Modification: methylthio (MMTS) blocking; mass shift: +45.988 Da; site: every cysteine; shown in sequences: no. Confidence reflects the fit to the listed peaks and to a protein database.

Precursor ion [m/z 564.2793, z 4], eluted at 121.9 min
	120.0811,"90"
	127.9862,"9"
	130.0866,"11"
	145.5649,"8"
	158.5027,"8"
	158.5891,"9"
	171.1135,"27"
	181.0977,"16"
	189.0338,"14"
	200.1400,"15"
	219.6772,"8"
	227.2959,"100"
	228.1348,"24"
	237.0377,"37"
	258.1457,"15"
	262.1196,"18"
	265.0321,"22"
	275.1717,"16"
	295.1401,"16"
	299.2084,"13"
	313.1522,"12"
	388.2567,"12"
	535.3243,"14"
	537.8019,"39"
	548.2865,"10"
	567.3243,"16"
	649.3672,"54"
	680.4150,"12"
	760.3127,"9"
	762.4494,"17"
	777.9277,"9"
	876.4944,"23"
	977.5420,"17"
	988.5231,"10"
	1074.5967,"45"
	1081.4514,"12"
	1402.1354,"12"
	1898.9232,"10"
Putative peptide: DCLSNFQVAGVPTNINFLQK, 0.99
Chemical formula: C99H156N26O30S2 | Calculated monoisotopic mass: 2253.0922 Da | Matched intensity: 66% | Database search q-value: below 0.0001 | Measured neutral mass: 2253.088 Da | Order not shown by the fragments: D1-C2, L3-G10, Q19-K20
Annotation:
120.08 imm. F
649.37 y5+
1074.60 y9+
537.80 y9++
237.04 a2+
171.11 internal-VA
228.13 internal-QV
876.49 y7+
265.03 b2+
262.12 internal-NF
977.54 y8+
762.45 y6+
295.14 internal-PTN-H2O
275.17 y2+
258.15 y2-NH3+
200.14 internal-QV-CO
535.32 y4+
388.26 y3+
1081.45 b10+
313.15 internal-PTN
130.09 y1-NH3+

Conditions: The sample was taken from Arabidopsis thaliana. The peptides result from digestion with trypsin. The measurements used Orbitrap Exploris 480 as the mass spectrometer and HCD for fragmentation.